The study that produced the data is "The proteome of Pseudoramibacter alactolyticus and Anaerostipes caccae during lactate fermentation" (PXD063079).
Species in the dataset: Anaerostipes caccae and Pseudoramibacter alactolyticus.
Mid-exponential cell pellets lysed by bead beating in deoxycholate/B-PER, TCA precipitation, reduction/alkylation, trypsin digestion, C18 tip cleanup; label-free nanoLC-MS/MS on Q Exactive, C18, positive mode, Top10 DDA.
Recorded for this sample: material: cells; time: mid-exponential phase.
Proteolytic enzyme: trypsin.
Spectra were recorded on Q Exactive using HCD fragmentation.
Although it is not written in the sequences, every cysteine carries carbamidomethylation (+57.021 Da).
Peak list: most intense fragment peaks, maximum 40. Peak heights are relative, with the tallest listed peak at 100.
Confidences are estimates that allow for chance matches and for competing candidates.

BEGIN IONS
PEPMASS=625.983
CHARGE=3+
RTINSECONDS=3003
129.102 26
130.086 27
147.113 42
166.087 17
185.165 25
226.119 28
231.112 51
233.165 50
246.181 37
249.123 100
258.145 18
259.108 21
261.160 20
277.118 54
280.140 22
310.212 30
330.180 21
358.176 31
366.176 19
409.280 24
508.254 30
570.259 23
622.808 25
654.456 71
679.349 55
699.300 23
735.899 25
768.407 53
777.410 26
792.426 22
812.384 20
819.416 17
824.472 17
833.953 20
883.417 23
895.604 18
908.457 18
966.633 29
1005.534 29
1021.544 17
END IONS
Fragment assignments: y1 +K (147.113), y4 +FM[Oxidation]E (570.259), y5 +E (699.300), y6 +L (812.384), y7 +A (883.417), b2 +LF (261.160), b7 (768.407), y1-H2O (129.102), y1-NH3 (130.086), y2-H2O (258.145), y4-NH3++ (277.118), a2 (233.165), int. AAH (280.140), int. HLD (366.176)
Suggested sequence: LFAAHLDPQALEFM[Oxidation]EK
Assignment confidence: 90%
Modified residues: oxidation on M14 | Bonds covered: 7 of 15 | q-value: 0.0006 | From protein: Putative glycolate oxidase, subunit GlcD (HMP0721_1530, E6MHP5) | Location: 246-261 | Species: Pseudoramibacter alactolyticus | Neutral mass: 1874.927 Da | Residues whose order the peaks leave open: L1-F2, A3-D7, P8-Q9, F13-E15